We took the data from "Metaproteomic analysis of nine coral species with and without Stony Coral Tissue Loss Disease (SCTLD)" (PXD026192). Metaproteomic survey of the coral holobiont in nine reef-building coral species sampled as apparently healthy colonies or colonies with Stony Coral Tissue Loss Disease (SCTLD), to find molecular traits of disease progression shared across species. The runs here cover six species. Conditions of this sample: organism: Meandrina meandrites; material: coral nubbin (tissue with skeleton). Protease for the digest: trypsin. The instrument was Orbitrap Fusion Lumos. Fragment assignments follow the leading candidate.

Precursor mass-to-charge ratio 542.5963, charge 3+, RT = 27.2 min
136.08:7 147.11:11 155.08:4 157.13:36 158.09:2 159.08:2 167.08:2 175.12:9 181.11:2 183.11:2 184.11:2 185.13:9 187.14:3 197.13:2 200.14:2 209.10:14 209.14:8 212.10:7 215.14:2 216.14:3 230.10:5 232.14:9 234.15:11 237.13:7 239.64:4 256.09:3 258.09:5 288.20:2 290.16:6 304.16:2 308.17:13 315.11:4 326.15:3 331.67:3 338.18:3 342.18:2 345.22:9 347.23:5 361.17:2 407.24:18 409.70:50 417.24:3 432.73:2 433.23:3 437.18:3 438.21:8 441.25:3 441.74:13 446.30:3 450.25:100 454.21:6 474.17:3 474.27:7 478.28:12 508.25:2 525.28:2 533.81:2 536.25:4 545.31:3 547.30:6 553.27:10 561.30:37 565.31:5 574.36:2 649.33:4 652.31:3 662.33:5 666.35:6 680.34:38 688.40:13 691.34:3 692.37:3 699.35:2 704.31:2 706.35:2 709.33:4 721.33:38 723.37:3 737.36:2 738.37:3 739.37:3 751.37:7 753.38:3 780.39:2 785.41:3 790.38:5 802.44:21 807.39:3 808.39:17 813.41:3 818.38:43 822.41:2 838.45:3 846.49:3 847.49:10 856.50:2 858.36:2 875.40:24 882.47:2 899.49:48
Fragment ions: 155.08: int(GP) | 158.09: y_1-NH3 | 159.08: int(AS) | 175.12: y_1 | 181.11: a_2 | 209.10: b_2 | 230.10: int(PC(cam)-CO) | 232.14: y_2 | 239.64: b_5++ | 258.09: int(PC(cam)) | 290.16: b_3-H2O | 308.17: b_3 | 315.11: int(GPC(cam)) | 331.67: b_7-H2O++ | 345.22: y_3 | 361.17: y_6++ | 407.24: b_4 | 409.70: y_7++ | 438.21: y_8++ | 474.17: int(PC(cam)SE) | 474.27: y_4 | 478.28: b_5 | 547.30: b_6-H2O | 561.30: y_5 | 565.31: b_6 | 662.33: b_7-H2O | 680.34: b_7 | 704.31: y_6-NH3 | 721.33: y_6 | 751.37: b_8 | 790.38: b_9-H2O | 808.39: b_9 | 818.38: y_7 | 875.40: y_8
Candidate peptides:
1. HAVVASDAGPC(cam)SEIGR, near certain, 99%
Modifications: carbamidomethylation on C11
Molecular formula: C66H108N22O24S
Precursor error: +2.7 ppm
Share of listed intensity explained: 48%